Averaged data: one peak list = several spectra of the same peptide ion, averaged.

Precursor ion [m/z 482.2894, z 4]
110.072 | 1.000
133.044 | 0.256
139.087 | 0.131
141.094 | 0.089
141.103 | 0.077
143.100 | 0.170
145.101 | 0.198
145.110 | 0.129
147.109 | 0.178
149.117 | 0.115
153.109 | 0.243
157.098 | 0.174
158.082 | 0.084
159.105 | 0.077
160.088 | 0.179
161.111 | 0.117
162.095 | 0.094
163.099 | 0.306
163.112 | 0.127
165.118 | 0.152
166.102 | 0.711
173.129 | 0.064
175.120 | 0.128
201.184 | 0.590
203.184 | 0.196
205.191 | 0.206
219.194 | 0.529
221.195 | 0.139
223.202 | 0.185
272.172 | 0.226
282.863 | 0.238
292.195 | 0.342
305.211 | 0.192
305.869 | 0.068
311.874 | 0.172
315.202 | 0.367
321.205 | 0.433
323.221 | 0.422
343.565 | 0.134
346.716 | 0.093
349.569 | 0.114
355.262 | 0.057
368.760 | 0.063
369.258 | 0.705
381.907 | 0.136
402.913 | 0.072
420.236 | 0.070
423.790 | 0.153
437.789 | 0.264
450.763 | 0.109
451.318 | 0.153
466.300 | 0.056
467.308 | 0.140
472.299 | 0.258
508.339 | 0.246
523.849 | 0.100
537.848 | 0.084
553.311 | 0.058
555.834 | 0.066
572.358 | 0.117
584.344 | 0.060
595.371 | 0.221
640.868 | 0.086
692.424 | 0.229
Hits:
1. [+304.2054]-K[+304.2054]HSIC[+57.0215]PSGK[+304.2054]: 99%
Monoisotopic mass: 1925.1285 Da
Explained intensity: 35%
From protein: Peptidyl-prolyl cis-trans isomerase C (ppiC, P0A9L5)
Position in protein: 37-45
Fragment matches:
451.32: y1
508.34: y2
595.37: y3
692.42: y4
346.72: y4^2
369.26: b1^2
437.79: b2^2
292.20: b2^3
321.21: b3^3
537.85: b4^2
472.30: b3-H2O^2
110.07: imm H
133.04: imm C(cam)
305.21: cleaved tag

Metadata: The sample comes from Escherichia coli. Fragmentation | HCD.